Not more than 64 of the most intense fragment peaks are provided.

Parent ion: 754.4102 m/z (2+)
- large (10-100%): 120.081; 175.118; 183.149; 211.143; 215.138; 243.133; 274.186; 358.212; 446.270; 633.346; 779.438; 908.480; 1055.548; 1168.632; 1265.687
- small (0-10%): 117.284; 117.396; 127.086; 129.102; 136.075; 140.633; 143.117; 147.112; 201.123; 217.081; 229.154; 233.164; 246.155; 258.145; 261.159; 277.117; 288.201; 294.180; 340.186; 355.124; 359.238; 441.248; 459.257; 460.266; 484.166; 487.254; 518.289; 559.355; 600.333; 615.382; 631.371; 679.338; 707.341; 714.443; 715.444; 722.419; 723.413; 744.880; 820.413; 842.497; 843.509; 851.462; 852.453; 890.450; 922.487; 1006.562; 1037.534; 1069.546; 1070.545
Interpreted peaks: imm(F) (120.081), imm(Y) (136.075), y1 (175.118), internal PI-CO (183.149), internal IS (201.123), internal PI (211.143), a2 (215.138), internal IF-CO (233.164), b2 (243.133), internal IF (261.159), internal FE (277.117), y2 (288.201), b3 (340.186), internal PIF (358.212), y3 (359.238), y4 (446.270), internal EPIF (487.254), y5 (559.355), b5 (600.333), y11++ (633.346), internal PIFEGY (707.341), y6 (722.419), y7 (779.438), y8 (908.480), y9-H2O (1037.534), y9 (1055.548), y10 (1168.632), y11 (1265.687)
Proposed sequence: IEPIFEGYISALR
ID confidence: 99%
PTMs: none
Calculated mass: 1506.8082 Da
Mass error: -1.6 ppm
Share of listed intensity explained: 83%
Backbone bonds with an ion: 11 of 12
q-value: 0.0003
Protein: Keratin, type II cuticular Hb2 (KRT82, Q9NSB4)
Residues: 165-177
Observed mass: 1506.806 Da
Peptide ends: one end was not made by the enzyme
Order taken from the database: I1-E2

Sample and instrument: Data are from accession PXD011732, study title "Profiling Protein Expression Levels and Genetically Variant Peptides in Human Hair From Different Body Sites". Organism(s): Homo sapiens. The enzyme used for digestion was trypsin. Instrument: Q Exactive (fragmentation by HCD).